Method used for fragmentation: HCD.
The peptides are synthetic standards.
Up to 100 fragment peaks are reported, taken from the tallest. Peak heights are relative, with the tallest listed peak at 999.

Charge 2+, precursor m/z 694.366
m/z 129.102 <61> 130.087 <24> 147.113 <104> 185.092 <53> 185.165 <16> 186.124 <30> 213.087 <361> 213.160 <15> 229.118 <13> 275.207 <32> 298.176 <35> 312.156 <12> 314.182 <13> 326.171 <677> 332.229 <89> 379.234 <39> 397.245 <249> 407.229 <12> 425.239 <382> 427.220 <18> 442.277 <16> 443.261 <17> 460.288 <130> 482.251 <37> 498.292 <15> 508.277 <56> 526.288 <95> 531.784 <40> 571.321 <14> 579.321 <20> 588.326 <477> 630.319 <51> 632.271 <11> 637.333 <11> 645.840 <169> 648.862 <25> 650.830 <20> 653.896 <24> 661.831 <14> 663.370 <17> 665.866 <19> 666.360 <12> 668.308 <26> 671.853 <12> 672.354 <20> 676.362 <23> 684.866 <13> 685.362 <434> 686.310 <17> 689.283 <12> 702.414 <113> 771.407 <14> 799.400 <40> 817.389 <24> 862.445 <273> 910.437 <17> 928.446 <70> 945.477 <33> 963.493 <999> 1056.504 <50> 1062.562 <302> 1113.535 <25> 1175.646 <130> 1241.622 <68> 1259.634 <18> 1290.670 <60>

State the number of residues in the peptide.
A total of 12 residues.

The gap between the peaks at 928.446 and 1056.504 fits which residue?
Spacing 128.058 -> glutamine (Q), residue mass 128.059.

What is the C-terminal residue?
K, lysine.

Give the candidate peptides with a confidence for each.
{"PDLVTC(cam)LEQGKK": "99%"}

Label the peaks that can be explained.
963.493	y8
326.171	b3
588.326	y10 2+
685.362	prec-H2O 2+
425.239	b4
213.087	b2
1062.562	y9
862.445	y7
397.245	a4
645.840	y11 2+
1175.646	y10
460.288	y4
702.414	y6
147.113	y1
526.288	b5
332.229	y3
928.446	b8
1241.622	b11
129.102	y1-H2O
1290.670	y11
508.277	b5-H2O
185.092	a2
1056.504	b9
799.400	b7
531.784	y9 2+
482.251	y8 2+
298.176	a3
945.477	y8-H2O
275.207	y2
186.124	internal GK
668.308	b6-H2O
1113.535	b10
130.087	y1-NH3
579.321	y10-H2O 2+
443.261	y4-NH3
910.437	b8-H2O
442.277	y4-H2O
185.165	internal LV-CO
498.292	a5
213.160	internal LV
771.407	a7
571.321	y5-H2O
229.118	internal DL
314.182	internal QGK
407.229	b4-H2O
637.333	y11-NH3 2+

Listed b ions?
b2, b3, b4, b5, b7, b8, b9, b10 and b11.